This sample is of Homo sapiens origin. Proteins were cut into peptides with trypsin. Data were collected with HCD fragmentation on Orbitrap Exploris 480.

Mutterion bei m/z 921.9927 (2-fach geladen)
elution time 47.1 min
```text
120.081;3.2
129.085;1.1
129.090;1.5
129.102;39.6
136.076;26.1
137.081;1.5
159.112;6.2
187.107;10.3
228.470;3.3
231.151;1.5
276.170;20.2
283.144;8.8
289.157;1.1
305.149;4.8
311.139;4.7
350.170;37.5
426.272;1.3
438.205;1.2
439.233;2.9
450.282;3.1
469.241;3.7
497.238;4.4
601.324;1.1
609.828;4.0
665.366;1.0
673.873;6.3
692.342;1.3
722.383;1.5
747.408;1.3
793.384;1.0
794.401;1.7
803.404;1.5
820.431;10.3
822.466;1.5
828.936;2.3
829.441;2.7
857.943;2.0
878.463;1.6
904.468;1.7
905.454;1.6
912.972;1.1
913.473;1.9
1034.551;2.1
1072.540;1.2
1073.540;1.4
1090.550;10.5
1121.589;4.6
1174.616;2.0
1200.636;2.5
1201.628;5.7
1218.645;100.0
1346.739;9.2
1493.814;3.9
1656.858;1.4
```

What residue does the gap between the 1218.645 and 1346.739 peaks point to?
The spacing of 128.094 matches lysine (K), whose residue mass is 128.095.

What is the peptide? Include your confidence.
  SVYFKPSLTPSGEFRK, 0.99

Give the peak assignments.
{"450.282": "y3", "820.431": "y7", "1034.551": "y9", "1121.589": "y10", "1218.645": "y11", "609.828": "y11(2+)", "1346.739": "y12", "673.873": "y12(2+)", "1493.814": "y13", "747.408": "y13(2+)", "1656.858": "y14", "828.936": "y14(2+)", "878.463": "y15(2+)", "187.107": "b2", "350.170": "b3", "497.238": "b4", "722.383": "b6", "129.102": "y1-H2O", "803.404": "y7-NH3", "1200.636": "y11-H2O", "1201.628": "y11-NH3", "665.366": "y12-NH3(2+)", "159.112": "a2", "469.241": "a4", "912.972": "p-H2O(2+)", "913.473": "p-NH3(2+)", "276.170": "int(FK)", "283.144": "int(YF-CO)", "311.139": "int(YF)", "426.272": "int(KPSL)", "439.233": "int(YFK)", "120.081": "imm. F", "136.076": "imm. Y", "137.081": "imm. Y+i", "829.441": "y14(2+)+i"}

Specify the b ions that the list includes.
b2, b3, b4 and b6.